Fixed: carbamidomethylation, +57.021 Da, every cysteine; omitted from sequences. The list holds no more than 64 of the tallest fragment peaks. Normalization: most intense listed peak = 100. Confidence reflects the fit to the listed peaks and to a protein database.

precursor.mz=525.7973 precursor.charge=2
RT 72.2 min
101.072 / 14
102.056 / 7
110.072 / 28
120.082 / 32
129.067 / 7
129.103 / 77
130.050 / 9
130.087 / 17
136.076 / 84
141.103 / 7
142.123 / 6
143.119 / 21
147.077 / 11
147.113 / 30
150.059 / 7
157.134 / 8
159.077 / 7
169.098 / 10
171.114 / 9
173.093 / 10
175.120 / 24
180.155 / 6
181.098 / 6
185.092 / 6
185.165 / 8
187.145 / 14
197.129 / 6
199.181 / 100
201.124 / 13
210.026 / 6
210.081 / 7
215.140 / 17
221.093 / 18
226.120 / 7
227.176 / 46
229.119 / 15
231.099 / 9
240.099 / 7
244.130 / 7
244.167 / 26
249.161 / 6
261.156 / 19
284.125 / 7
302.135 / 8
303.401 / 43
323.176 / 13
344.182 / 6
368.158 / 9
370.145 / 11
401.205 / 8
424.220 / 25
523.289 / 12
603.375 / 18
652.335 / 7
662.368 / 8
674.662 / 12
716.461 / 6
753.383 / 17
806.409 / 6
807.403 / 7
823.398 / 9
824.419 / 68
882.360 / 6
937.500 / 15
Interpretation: LLATEVYNK (very strong, 99%)
Modifications: none | Elemental formula: C48H79N11O15 | Calculated monoisotopic mass: 1049.5757 Da | Error: +4.1 ppm | Bonds covered: 8 of 8 | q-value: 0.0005 | Source protein: ATP-dependent RNA helicase SUV3 homolog, mitochondrial (Suv3, Q9VN03) | Measured neutral mass: 1049.580 Da
Ion assignments: 102.056 (immonium E); 129.103 (y1-H2O); 130.087 (y1-NH3); 136.076 (immonium Y); 147.113 (y1); 173.093 (internal-AT); 199.181 (a2); 201.124 (internal-EV-CO); 227.176 (b2); 229.119 (internal-EV); 231.099 (internal-TE); 244.130 (y2-NH3); 261.156 (y2); 284.125 (internal-ATE-H2O); 302.135 (internal-ATE); 401.205 (internal-ATEV); 424.220 (y3); 523.289 (y4); 652.335 (y5); 753.383 (y6); 806.409 (y7-H2O); 824.419 (y7); 937.500 (y8)

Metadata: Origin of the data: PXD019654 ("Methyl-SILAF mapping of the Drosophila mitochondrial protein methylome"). The sample originates from Drosophila melanogaster. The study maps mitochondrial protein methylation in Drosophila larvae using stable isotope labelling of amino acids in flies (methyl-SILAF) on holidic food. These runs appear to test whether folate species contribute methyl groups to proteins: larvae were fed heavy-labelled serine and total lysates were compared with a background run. Enzyme used for proteolysis: trypsin. Peptide fragmentation: HCD.